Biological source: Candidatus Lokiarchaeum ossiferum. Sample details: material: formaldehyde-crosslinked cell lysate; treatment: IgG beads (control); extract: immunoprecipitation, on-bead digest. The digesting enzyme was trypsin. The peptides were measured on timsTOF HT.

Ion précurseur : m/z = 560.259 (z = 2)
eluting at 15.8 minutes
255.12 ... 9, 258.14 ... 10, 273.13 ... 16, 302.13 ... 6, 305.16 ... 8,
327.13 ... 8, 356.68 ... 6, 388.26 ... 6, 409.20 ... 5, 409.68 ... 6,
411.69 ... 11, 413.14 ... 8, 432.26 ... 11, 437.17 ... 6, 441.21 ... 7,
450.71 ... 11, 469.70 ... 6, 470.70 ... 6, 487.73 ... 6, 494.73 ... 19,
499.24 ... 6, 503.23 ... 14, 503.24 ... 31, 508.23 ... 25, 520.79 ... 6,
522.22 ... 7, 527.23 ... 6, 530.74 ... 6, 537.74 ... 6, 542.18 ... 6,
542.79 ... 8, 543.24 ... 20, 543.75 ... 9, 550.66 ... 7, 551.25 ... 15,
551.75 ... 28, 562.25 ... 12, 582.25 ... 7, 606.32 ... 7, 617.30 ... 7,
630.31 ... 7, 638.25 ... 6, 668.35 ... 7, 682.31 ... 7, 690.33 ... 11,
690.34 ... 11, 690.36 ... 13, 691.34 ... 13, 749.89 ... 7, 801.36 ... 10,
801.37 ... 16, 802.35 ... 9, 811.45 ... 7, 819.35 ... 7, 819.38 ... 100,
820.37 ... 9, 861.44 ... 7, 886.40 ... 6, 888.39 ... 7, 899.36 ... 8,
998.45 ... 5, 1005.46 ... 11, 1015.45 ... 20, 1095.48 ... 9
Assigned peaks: 432.26 = y3+, 690.34 = y5+, 819.38 = y6+, 1005.46 = y7+, 503.24 = y7++, 258.14 = y2-H2O+, 801.37 = y6-H2O+, 802.35 = y6-NH3+, 494.73 = y7-NH3++, 413.14 = b3-NH3+, 542.18 = b4-NH3+, 551.25 = p-H2O++, 551.75 = p-NH3++
Likeliest peptide: NWEEEREK (95%)
Formula: C47H70N14O18
Monoisotopic mass: 1118.4993 Da
Share of listed intensity explained: 38%
Bonds covered: 4 of 7
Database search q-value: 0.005
Source protein: GTP-binding protein (NEF87_000831, A0ABY6HM06)
Order taken from the database: R6-K8